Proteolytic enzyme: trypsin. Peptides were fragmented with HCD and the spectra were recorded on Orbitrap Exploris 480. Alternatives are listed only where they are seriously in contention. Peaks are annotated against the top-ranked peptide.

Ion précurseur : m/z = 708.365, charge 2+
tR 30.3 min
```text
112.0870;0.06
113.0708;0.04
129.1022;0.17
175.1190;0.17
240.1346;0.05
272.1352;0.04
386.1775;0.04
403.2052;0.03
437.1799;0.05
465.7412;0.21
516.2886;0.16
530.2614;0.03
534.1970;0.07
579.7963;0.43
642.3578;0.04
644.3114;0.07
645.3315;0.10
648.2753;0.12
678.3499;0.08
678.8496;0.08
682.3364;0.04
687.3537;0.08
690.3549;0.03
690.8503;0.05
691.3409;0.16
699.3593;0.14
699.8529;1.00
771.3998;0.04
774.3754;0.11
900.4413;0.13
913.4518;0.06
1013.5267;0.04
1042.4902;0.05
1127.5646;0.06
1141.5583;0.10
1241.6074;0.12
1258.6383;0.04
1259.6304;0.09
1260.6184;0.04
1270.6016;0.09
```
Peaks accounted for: y1 +R = 175.1190, y3 +NN = 403.2052, y4 +L = 516.2886, y5 +E = 645.3315, y6 +E = 774.3754, y7^2 +R = 465.7412, y8^2 +E = 530.2614, y9^2 +V = 579.7963, y10^2 +E = 644.3114, b5 = 642.3578, b6 +E = 771.3998, b7 +E = 900.4413, b8 +L = 1013.5267, b9 +N = 1127.5646, b10 +N = 1241.6074, y2-NH3 = 272.1352, y3-NH3 = 386.1775, y7-NH3 = 913.4518, y8-NH3 = 1042.4902, y9-NH3 = 1141.5583, y10-NH3 = 1270.6016, b2-H2O = 240.1346, precursor-H2O^2 = 699.3593, precursor-NH3^2 = 699.8529, imm R-NH3 = 112.0870
Peptide candidates:
1. KEVEREELNNR, 0.99
Calculated mass: 1414.7165 Da
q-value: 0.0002
Precursor neutral mass: 1414.715 Da
Stretches of unproven order: none